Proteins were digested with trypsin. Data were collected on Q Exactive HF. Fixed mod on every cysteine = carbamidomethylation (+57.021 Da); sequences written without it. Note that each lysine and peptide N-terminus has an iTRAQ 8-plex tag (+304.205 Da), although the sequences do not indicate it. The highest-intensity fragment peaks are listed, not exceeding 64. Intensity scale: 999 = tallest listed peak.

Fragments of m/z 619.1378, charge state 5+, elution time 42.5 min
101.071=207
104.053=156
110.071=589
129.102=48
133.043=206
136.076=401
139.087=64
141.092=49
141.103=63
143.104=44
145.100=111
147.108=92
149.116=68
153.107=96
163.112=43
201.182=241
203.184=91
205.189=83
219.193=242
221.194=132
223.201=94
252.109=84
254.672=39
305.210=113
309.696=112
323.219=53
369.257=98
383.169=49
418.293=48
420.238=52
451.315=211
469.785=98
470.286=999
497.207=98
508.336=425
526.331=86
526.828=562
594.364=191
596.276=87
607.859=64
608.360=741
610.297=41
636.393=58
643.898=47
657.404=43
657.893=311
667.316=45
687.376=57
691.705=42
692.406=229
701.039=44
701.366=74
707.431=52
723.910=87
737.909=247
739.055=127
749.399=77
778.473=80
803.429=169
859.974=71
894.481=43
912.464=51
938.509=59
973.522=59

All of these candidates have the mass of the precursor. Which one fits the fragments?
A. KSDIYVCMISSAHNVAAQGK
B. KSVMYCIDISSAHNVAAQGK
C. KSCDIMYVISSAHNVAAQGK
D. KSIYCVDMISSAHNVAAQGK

A.

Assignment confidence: 99%
Assignments:
m/z 451.315: y1
m/z 508.336: y2
m/z 254.672: y2^2+
m/z 636.393: y3
m/z 707.431: y4
m/z 778.473: y5
m/z 687.376: y11^2+
m/z 369.257: b1^2+
m/z 470.286: b3^2+
m/z 526.828: b4^2+
m/z 608.360: b5^2+
m/z 657.893: b6^2+
m/z 737.909: b7^2+
m/z 803.429: b8^2+
m/z 859.974: b9^2+
m/z 701.039: b13^3+
m/z 739.055: b14^3+
m/z 894.481: b10-18^2+
m/z 973.522: b12-18^2+
m/z 252.109: int. HN
m/z 101.071: imm Q
m/z 104.053: imm M
m/z 110.071: imm H
m/z 133.043: imm C(cam)
m/z 136.076: imm Y
m/z 305.210: intact tag